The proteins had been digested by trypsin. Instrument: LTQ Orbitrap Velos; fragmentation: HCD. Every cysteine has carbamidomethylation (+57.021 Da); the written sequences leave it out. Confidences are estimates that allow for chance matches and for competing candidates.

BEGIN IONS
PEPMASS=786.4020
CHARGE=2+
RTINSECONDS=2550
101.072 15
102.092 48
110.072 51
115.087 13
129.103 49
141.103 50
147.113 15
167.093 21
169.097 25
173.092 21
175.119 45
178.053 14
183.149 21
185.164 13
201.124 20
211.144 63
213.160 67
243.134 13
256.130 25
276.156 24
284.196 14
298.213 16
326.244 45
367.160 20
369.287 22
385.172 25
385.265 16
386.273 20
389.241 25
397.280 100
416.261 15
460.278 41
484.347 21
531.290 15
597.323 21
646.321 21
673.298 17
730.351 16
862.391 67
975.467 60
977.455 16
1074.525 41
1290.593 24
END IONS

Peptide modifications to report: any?
None to report.

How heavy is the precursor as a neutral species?
1570.789 Da, which is the difference m/z − 1.00728 multiplied by 2.

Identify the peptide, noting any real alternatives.
IPASEVLTDDDLQR [99%]

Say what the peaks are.
175.119 -> y1+, 416.261 -> y3+, 531.290 -> y4+, 646.321 -> y5+, 862.391 -> y7+, 975.467 -> y8+, 1074.525 -> y9+, 1290.593 -> y11+, 211.144 -> b2+, 597.323 -> b6+, 183.149 -> a2+, 256.130 -> PAS internal, 385.172 -> PASE internal, 101.072 -> immonium Q

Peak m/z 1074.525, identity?
The ion y9+ gives the peak at m/z 1074.525; it corresponds to the last 9 residues (VLTDDDLQR), charge 1+.